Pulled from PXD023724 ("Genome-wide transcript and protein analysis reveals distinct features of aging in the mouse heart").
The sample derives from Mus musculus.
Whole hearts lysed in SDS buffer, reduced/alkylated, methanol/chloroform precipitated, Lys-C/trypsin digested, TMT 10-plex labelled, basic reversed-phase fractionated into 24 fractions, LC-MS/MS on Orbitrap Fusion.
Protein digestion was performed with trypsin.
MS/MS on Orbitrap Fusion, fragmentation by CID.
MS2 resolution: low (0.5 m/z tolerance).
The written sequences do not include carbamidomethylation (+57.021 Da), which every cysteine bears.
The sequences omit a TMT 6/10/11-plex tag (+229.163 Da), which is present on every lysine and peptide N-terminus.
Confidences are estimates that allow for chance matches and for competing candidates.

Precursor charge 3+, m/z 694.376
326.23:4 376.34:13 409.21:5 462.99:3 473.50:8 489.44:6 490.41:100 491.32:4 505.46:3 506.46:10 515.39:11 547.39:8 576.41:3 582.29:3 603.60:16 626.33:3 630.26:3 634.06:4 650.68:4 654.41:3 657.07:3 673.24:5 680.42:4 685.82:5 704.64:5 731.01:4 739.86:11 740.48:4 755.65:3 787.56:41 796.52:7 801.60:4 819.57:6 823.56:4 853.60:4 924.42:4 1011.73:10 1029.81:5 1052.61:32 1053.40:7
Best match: WMFETQPLDTINK
Confidence: 99%
Close rivals: none in contention
Molecular formula: C90[13C]8H151N19[15N]2O26S; Matched intensity: 82%; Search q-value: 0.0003; Protein: Xin actin-binding repeat-containing protein 2 (Xirp2, Q4U4S6)
Peaks accounted for: 376.34 (y1) | 473.50 (y2-NH3) | 490.41 (y2) | 491.32 (y2 isotope) | 506.46 (y7-H2O^2) | 515.39 (y7^2) | 547.39 (b2) | 603.60 (y3) | 680.42 (b9-H2O^2) | 704.64 (y4) | 731.01 (b10-H2O^2) | 739.86 (b10^2) | 787.56 (b11-H2O^2) | 796.52 (b11^2) | 801.60 (y5-H2O) | 819.57 (y5) | 823.56 (b4) | 853.60 (b12^2) | 924.42 (b5) | 1011.73 (y7-H2O) | 1029.81 (y7) | 1052.61 (b6)